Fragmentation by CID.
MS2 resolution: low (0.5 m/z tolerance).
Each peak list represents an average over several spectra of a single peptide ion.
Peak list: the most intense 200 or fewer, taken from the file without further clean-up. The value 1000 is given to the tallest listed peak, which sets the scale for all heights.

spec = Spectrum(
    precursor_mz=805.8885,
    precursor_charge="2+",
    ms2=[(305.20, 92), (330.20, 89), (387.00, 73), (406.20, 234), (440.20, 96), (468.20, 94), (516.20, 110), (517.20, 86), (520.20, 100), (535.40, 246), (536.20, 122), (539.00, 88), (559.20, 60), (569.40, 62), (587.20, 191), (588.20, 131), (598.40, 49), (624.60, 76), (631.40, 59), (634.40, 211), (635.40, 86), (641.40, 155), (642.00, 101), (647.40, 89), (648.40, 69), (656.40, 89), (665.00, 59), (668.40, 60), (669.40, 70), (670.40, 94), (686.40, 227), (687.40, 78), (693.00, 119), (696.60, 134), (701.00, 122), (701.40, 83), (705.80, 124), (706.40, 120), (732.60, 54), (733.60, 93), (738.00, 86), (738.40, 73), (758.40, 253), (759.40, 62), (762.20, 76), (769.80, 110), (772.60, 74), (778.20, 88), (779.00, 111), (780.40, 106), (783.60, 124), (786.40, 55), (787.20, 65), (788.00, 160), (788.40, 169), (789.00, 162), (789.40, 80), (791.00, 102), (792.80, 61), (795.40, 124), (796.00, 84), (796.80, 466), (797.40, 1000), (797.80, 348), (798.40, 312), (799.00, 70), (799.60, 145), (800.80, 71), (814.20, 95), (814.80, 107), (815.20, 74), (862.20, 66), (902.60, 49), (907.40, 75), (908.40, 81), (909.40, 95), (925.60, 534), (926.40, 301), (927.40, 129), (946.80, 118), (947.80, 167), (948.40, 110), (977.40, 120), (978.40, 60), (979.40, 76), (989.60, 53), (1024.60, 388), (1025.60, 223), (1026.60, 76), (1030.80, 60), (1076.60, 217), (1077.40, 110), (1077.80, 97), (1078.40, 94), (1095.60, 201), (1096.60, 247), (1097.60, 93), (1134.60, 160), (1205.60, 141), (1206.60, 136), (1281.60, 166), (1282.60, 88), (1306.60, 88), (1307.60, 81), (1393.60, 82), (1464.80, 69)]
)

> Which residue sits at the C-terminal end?
Lysine, written K.

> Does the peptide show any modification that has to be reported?
Nope.

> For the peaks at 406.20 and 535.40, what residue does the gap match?
Subtraction gives 129.20, which matches the residue mass of glutamate (E) (129.04).

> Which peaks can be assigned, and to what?
305.20 y3 | 330.20 b3 | 406.20 y4 | 516.20 b4 | 535.40 y5 | 559.20 a5 | 569.40 b5-H2O | 587.20 b5 | 634.40 y6 | 635.40 y6 isotope | 641.40 y11 2+ | 668.40 b6-H2O | 686.40 b6 | 687.40 b6 isotope | 780.40 y7-NH3 | 786.40 a7 | 796.80 parent-H2O 2+ | 907.40 y8-H2O | 925.60 y8 | 926.40 y8 isotope | 977.40 b8 | 978.40 b8 isotope | 1024.60 y9 | 1025.60 y9 isotope | 1076.60 b9 | 1077.40 b9 isotope | 1095.60 y10 | 1205.60 b10 | 1281.60 y11 | 1282.60 y11 isotope | 1306.60 b11 | 1307.60 b11 isotope | 1393.60 b12 | 1464.80 b13

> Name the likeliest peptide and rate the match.
AEEWAVQYVETSAK (confidence 0.99)